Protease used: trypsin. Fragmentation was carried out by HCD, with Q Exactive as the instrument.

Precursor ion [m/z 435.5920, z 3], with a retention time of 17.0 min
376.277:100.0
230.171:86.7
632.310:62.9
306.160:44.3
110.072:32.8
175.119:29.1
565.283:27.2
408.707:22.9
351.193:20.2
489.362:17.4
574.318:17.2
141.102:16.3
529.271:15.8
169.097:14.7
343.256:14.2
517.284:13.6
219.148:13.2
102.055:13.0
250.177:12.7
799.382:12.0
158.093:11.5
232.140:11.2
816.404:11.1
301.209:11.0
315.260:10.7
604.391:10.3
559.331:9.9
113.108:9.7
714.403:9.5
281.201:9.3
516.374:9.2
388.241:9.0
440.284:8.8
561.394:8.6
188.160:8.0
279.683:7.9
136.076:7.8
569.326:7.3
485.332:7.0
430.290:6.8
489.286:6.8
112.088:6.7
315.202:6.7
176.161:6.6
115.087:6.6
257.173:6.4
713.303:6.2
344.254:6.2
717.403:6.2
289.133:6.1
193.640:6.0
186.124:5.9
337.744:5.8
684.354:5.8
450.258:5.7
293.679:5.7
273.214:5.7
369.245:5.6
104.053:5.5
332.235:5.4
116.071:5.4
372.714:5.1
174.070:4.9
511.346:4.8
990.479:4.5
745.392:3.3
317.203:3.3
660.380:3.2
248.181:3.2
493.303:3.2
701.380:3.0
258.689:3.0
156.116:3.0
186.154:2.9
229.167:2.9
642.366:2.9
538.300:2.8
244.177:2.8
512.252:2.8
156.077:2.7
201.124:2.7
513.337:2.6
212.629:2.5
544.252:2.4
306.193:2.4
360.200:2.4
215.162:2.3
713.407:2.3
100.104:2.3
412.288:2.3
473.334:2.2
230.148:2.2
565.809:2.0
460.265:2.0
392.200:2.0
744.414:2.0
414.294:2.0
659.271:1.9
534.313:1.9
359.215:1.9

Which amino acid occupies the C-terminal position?
K, that is, lysine.

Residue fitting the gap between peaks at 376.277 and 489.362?
The separation is 113.085, consistent with leucine or isoleucine (L/I) at residue mass 113.084.

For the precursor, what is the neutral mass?
1303.754 Da. Working: subtract the proton mass 1.00728 from the m/z, then multiply by 3.

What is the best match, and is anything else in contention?
[TMT6plex]-RAEDDLK[TMT6plex] (prob. 0.95)

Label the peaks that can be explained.
376.277 (y1); 230.171 (whole tag); 408.707 (b5++); 351.193 (b4++); 489.362 (y2); 102.055 (imm. E); 799.382 (b5-NH3); 816.404 (b5); 604.391 (y3); 440.284 (b2-NH3); 569.326 (b3-NH3); 112.088 (imm. R-NH3); 193.640 (b1++); 684.354 (b4-NH3); 293.679 (b3++); 701.380 (b4)

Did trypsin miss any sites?
n = 1; after R1.

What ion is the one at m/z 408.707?
It is b5++ at m/z 408.707: the first 5 residues (RAEDD), charge 2+.

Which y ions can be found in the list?
y1, y2 and y3.